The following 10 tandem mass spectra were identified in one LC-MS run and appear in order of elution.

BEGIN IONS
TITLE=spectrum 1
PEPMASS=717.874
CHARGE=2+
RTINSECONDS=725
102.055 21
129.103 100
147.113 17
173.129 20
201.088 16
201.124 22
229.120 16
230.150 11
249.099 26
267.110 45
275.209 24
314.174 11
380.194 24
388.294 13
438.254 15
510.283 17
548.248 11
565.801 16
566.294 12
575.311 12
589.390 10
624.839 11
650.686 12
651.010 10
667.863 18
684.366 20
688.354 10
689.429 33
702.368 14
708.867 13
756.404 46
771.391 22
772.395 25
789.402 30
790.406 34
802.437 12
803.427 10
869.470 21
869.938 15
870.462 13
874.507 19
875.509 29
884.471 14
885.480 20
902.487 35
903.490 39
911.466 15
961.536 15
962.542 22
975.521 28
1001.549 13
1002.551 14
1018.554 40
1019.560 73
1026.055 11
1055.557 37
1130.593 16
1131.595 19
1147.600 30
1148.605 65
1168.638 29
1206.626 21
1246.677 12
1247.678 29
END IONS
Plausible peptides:
1) EHLGELPAQAAGNK, 0.90
Organism: Acididesulfobacillus acetoxydans
Interpreted peaks: 147.113 = y1; 756.404 = y8; 1055.557 = y11; 1168.638 = y12; 267.110 = b2; 380.194 = b3; 129.103 = y1-H2O; 249.099 = b2-H2O; 548.248 = b5-H2O; 102.055 = a1; 708.867 = parent-H2O²⁺
Likely co-fragmented peptide: VTKEETTIVEGSGQTAEIKK (3+), giving 201.124 = b2; 275.209 = y2; 388.294 = y3; 688.354 = b6; 789.402 = b7; 874.507 = y8; 902.487 = b8; 961.536 = y9; 1001.549 = b9; 1018.554 = y10; 1130.593 = b10; 1147.600 = y11

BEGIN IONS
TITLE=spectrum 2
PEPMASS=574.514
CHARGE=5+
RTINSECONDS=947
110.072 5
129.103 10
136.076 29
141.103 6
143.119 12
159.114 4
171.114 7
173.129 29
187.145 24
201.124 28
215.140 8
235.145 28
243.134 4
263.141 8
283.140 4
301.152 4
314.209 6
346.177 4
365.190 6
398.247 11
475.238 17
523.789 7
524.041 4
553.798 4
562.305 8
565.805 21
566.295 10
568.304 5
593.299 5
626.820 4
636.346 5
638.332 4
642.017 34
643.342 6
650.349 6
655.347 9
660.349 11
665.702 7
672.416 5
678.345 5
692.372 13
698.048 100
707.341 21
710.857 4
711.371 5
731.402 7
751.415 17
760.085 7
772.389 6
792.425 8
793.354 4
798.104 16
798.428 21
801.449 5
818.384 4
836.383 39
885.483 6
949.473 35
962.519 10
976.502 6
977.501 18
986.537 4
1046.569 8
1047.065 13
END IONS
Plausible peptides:
1) YVTLNSVPAPHRLPAEHGQEGAQLRK, 0.99
Organism: Acididesulfobacillus acetoxydans
Interpreted peaks: 672.416 = y6; 801.449 = y7; 986.537 = y9; 562.305 = y10²⁺; 626.820 = y11²⁺; 710.857 = y13²⁺; 962.519 = y17²⁺; 642.017 = y17³⁺; 665.702 = y18³⁺; 1046.569 = y19²⁺; 698.048 = y19³⁺; 760.085 = y21³⁺; 798.104 = y22³⁺; 263.141 = b2; 678.345 = b6; 129.103 = y1-H2O; 553.798 = y10-NH3²⁺; 346.177 = b3-H2O; 235.145 = a2; 650.349 = a6; 283.140 = NSV-H2O internal; 301.152 = NSV internal; 314.209 = VTL internal; 110.072 = immonium H; 136.076 = immonium Y; 1047.065 = y19²⁺ 13C

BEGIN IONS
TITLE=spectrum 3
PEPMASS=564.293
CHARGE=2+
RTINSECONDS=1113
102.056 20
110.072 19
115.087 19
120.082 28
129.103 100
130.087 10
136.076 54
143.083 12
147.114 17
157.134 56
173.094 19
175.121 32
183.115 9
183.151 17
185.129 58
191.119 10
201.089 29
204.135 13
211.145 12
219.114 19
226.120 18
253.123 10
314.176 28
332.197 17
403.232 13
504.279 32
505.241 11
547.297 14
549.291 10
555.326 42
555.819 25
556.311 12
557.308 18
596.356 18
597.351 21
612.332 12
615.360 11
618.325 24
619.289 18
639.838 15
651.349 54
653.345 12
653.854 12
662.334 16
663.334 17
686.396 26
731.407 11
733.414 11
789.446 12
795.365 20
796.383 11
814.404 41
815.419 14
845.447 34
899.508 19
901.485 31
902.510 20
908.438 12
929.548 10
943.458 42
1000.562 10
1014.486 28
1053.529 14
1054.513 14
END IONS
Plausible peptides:
1) LAEYFTAQGK, 0.99
Organism: Acididesulfobacillus acetoxydans
Interpreted peaks: 147.114 = y1; 204.135 = y2; 332.197 = y3; 403.232 = y4; 504.279 = y5; 651.349 = y6; 814.404 = y7; 943.458 = y8; 1014.486 = y9; 185.129 = b2; 314.176 = b3; 796.383 = b7; 129.103 = y1-H2O; 130.087 = y1-NH3; 157.134 = a2; 102.056 = immonium E; 120.082 = immonium F; 136.076 = immonium Y

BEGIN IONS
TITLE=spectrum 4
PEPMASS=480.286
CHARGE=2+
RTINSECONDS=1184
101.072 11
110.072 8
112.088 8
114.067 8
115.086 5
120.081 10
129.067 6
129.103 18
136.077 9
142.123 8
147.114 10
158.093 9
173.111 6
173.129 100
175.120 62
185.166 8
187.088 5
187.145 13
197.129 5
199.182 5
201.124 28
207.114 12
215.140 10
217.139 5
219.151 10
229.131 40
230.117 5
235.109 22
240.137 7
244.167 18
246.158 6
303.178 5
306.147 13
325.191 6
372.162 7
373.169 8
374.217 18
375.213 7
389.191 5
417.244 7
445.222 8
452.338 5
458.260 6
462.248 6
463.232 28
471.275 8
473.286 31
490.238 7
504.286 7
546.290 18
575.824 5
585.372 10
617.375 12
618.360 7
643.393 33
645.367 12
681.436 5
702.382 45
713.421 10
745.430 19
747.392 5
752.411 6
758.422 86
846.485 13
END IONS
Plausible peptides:
1) LTQIM(+15.99)IPK, 0.90
Organism: Acididesulfobacillus acetoxydans
Interpreted peaks: 147.114 = y1; 244.167 = y2; 504.286 = y4; 617.375 = y5; 745.430 = y6; 846.485 = y7; 215.140 = b2; 129.103 = y1-H2O; 681.436 = y6-CH4SO; 197.129 = b2-H2O; 325.191 = b3-H2O; 187.145 = a2; 471.275 = parent-H2O²⁺; 101.072 = immonium Q

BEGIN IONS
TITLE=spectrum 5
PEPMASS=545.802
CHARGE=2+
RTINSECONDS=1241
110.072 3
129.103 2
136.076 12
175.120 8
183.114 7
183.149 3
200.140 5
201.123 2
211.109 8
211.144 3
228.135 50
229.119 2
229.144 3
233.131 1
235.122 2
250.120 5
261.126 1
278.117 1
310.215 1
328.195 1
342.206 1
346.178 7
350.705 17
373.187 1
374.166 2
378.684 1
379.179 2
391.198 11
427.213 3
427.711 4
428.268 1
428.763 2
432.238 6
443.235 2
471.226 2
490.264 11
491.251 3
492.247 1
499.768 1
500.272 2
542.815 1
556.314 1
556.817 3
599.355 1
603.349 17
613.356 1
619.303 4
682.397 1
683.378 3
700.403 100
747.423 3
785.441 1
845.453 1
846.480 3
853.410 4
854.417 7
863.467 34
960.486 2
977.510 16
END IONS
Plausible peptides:
1) INYPLVSER, 0.99
Organism: Acididesulfobacillus acetoxydans
Interpreted peaks: 175.120 = y1; 490.264 = y4; 603.349 = y5; 350.705 = y6²⁺; 863.467 = y7; 432.238 = y7²⁺; 977.510 = y8; 228.135 = b2; 391.198 = b3; 700.403 = b6; 845.453 = y7-H2O; 960.486 = y8-NH3; 211.109 = b2-NH3; 373.187 = b3-H2O; 471.226 = b4-NH3; 682.397 = b6-H2O; 683.378 = b6-NH3; 200.140 = a2; 183.149 = PL-CO internal; 211.144 = PL internal; 233.131 = YP-CO internal; 250.120 = NY-CO internal; 261.126 = YP internal; 278.117 = NY internal; 310.215 = PLV internal; 136.076 = immonium Y

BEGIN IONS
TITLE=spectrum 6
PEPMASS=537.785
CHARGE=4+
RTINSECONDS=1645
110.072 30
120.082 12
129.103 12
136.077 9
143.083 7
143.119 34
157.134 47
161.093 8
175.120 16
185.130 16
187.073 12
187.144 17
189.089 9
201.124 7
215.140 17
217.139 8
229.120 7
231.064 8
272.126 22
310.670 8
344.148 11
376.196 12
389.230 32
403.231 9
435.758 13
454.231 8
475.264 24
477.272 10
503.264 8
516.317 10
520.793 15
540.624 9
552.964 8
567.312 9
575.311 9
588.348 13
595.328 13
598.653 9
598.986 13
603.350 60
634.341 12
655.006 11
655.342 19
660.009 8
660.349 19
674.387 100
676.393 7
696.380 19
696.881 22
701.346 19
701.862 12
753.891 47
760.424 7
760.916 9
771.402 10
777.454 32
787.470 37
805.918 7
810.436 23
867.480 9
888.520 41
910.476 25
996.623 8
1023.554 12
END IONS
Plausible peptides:
1) AIDDLIDGGKLTVTDMGTRR selected as M+1, 0.90
Interpreted peaks: 175.120 = y1; 310.670 = y5²⁺; 575.311 = y10²⁺; 696.380 = y13²⁺; 753.891 = y14²⁺; 810.436 = y15²⁺; 540.624 = y15³⁺; 655.006 = y18³⁺; 185.130 = b2; 157.134 = a2; 655.342 = y18³⁺ 13C; 696.881 = y13²⁺ 13C

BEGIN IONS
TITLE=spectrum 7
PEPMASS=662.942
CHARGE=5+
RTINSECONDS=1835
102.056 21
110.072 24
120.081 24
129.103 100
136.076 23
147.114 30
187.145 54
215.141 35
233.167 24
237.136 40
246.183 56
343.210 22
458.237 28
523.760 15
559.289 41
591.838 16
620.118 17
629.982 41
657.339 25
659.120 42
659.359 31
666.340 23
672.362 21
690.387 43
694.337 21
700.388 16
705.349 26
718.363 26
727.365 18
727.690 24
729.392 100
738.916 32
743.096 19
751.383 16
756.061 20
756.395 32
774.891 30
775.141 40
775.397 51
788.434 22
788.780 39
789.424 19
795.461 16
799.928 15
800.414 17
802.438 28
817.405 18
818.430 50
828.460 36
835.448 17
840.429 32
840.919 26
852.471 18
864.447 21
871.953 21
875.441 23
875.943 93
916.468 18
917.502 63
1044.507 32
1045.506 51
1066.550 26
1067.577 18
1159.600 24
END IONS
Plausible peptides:
1) LTPDDKEFVLAWAHQAGGDKDVVITENDVK, 0.90
Organism: Acididesulfobacillus acetoxydans
Interpreted peaks: 147.114 = y1; 246.183 = y2; 705.349 = y6; 818.430 = y7; 917.502 = y8; 718.363 = y20³⁺; 756.061 = y21³⁺; 620.118 = y28⁵⁺; 1066.550 = y29³⁺; 215.141 = b2; 1045.506 = b9; 727.365 = b20³⁺; 129.103 = y1-H2O; 800.414 = y7-H2O; 187.145 = a2; 102.056 = immonium E; 110.072 = immonium H; 120.081 = immonium F; 756.395 = y21³⁺ 13C

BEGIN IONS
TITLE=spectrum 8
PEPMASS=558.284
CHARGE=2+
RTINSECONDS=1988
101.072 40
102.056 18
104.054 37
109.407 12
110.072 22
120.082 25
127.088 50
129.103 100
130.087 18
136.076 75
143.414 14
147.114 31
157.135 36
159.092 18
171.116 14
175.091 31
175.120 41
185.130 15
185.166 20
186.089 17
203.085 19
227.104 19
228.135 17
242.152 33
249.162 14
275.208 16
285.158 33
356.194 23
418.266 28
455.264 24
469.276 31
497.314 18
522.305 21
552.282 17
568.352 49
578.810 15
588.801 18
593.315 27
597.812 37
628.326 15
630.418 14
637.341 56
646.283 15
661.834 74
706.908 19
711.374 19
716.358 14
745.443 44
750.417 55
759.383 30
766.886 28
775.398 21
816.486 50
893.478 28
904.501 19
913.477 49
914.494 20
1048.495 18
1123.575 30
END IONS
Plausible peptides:
1) AMYIDSFLR, 0.99
Organism: Acididesulfobacillus acetoxydans
Interpreted peaks: 175.120 = y1; 522.305 = y4; 637.341 = y5; 750.417 = y6; 913.477 = y7; 203.085 = b2; 175.091 = a2; 104.054 = immonium M; 120.082 = immonium F; 136.076 = immonium Y
Likely co-fragmented peptide: LAGGVAVIQVGAATETEMKEKK (4+), giving 147.114 = y1; 185.130 = b2; 242.152 = b3; 275.208 = y2; 469.276 = b6; 893.478 = y7; 1123.575 = y9

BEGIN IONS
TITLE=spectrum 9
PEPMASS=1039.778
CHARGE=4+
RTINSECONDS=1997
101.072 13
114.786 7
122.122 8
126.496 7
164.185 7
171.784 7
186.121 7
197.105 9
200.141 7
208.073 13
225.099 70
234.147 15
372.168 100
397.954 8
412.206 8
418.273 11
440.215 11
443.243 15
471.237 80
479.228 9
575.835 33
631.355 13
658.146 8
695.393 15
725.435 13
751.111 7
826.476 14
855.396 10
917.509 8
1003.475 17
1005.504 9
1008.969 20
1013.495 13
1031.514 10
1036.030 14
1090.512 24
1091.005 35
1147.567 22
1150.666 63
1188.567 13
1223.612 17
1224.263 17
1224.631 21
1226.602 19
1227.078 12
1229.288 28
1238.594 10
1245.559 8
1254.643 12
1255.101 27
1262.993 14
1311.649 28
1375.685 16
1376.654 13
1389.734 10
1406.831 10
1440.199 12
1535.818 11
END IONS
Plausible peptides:
1) SHFVPDNIEVNQGDHVDLYLTNIEQQPNITHGLAISK, 0.90
Organism: Acididesulfobacillus acetoxydans
Interpreted peaks: 234.147 = y2; 418.273 = y4; 725.435 = y7; 826.476 = y8; 1150.666 = y11; 575.835 = y11²⁺; 1535.818 = y14; 1229.288 = y33³⁺; 225.099 = b2; 372.168 = b3; 471.237 = b4; 1008.969 = b18²⁺; 1090.512 = b19²⁺; 631.355 = y12-NH3²⁺; 1389.734 = y13-NH3; 1188.567 = b21-H2O²⁺; 197.105 = a2; 443.243 = a4; 440.215 = PDNI internal; 101.072 = immonium Q; 1091.005 = b19²⁺ 13C

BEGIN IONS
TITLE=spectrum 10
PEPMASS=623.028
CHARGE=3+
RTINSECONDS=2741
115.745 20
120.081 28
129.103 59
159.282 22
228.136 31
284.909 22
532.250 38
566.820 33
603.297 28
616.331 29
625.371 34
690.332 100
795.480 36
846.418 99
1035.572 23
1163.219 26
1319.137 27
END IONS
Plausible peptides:
1) QVIANVLGILGVSAPERM, 0.90
Organism: Acididesulfobacillus acetoxydans
Interpreted peaks: 603.297 = y5; 690.332 = y6; 846.418 = y8; 228.136 = b2; 625.371 = b6; 795.480 = b8

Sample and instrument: In terms of species, the sample is from Acididesulfobacillus acetoxydans. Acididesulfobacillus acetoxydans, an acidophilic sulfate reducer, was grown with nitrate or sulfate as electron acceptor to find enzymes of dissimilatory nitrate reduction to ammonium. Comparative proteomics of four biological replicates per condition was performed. The sample: strain: DSM 29876; material: cells; medium: anoxic basal medium with glycerol and yeast extract; time: mid-exponential phase; treatment: nitrate as electron acceptor (20 mM nitrate). The digest was prepared with trypsin. Setup: Orbitrap Exploris 480, HCD.